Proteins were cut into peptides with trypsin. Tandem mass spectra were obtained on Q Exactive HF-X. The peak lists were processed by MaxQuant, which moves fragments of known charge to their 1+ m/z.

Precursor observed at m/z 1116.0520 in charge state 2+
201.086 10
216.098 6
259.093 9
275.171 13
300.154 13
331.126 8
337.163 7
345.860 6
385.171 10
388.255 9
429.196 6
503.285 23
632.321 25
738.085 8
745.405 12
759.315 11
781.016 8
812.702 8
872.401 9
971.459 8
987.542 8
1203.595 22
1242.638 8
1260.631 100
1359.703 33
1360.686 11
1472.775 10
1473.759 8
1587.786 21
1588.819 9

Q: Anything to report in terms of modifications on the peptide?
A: The answer is no.

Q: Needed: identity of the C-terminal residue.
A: Lysine (K).

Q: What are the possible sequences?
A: VAEESGADLVGSEELIEDIQK (99%)

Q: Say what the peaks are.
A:
  275.17 y(2)
  388.26 y(3)
  503.29 y(4)
  632.32 y(5)
  745.41 y(6)
  987.54 y(8)
  1203.60 y(10)
  1260.63 y(11)
  1359.70 y(12)
  1472.78 y(13)
  1587.79 y(14)
  300.15 b(3)
  429.20 b(4)
  759.32 b(8)
  872.40 b(9)
  971.46 b(10)
  1242.64 y(11)-H2O
  201.09 AE internal
  216.10 SGA internal
  259.09 EE internal
  331.13 SGAD internal

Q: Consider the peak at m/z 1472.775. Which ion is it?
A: Ion y(13) is the peak at m/z 1472.775: the last 13 residues (LVGSEELIEDIQK), charge 1+.

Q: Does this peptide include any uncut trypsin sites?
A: No missed sites.

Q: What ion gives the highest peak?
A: The identity of the m/z 1260.631 peak is y(11): the last 11 residues (GSEELIEDIQK), charge 1+.